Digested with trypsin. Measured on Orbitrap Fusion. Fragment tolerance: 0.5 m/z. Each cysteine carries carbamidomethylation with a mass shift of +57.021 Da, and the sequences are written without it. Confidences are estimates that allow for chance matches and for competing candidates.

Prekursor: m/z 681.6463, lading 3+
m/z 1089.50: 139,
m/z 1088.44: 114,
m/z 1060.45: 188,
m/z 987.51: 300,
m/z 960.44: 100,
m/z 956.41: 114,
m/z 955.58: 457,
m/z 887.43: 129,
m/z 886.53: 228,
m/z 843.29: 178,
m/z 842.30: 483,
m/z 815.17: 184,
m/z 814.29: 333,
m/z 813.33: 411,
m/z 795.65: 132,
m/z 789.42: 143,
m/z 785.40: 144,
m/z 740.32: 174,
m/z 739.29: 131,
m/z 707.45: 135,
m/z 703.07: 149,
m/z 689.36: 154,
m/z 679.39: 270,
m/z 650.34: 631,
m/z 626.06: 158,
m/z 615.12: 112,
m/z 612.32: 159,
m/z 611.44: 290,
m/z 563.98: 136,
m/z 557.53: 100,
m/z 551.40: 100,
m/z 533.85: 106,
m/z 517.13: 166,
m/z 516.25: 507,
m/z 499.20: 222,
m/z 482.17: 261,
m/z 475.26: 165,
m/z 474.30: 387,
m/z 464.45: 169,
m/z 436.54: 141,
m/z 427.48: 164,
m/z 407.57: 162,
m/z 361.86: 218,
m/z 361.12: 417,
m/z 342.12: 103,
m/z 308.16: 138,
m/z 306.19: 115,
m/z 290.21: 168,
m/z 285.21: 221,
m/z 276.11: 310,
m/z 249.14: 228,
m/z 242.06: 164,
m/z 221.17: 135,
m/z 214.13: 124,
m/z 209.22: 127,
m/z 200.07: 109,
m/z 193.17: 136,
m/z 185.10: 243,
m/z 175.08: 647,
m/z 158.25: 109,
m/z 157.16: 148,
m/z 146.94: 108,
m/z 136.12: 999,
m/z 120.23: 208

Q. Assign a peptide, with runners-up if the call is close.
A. HAGDTPAYFQLYYPEDR, 99%

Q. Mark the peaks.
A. 175.08 (y_1+), 516.25 (y_4+), 679.39 (y_5+), 842.30 (y_6+), 955.58 (y_7+), 209.22 (b_2+), 482.17 (b_5+), 650.34 (b_7+), 813.33 (b_8+), 960.44 (b_9+), 1088.44 (b_10+), 499.20 (y_4-NH3+), 290.21 (y_2+ or b_6++), 120.23 (Imm-F), 136.12 (Imm-Y), 517.13 (y_4+ 13C), 843.29 (y_6+ 13C), 956.41 (y_7+ 13C)

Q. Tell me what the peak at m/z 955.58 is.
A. Peak m/z 955.58 -> y_7+: the last 7 residues (LYYPEDR), charge 1+.